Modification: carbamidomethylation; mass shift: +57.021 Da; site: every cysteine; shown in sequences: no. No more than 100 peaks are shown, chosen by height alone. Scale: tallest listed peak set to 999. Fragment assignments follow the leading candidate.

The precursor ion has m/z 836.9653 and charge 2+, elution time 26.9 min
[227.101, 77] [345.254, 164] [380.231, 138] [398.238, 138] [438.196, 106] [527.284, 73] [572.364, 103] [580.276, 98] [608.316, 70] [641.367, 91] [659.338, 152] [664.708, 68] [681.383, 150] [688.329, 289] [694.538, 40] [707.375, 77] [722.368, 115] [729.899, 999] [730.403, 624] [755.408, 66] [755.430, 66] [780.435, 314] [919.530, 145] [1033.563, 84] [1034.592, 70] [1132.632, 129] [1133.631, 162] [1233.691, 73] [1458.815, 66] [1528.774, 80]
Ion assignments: 345.254 is y3 | 919.530 is y8 | 1033.563 is y9 | 1132.632 is y10 | 1233.691 is y11 | 681.383 is y12(2+) | 1458.815 is y13 | 729.899 is y13(2+) | 780.435 is y14(2+) | 755.408 is b14-17(2+) | 730.403 is y13(2+) iso1 | 1133.631 is y10 iso1
Best match: ITPQTVNGYKPEVVK 99%
PTMs: none
Formula: C76H125N19O23
Monoisotopic mass: 1671.9196 Da
Error: -2.1 ppm
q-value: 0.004
Taxon: Caulobacter vibrioides
Observed mass: 1671.916 Da
Specificity: one end was not made by the enzyme
Residues the ladder does not order: G8-E12, V13-K15

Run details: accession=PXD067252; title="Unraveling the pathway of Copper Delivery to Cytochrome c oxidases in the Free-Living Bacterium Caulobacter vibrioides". Sample source (organism): Caulobacter vibrioides NA1000. Conditions of this sample: strain: NA1000; material: whole cells. enzyme=trypsin. What were the spectra measured on? timsTOF Pro.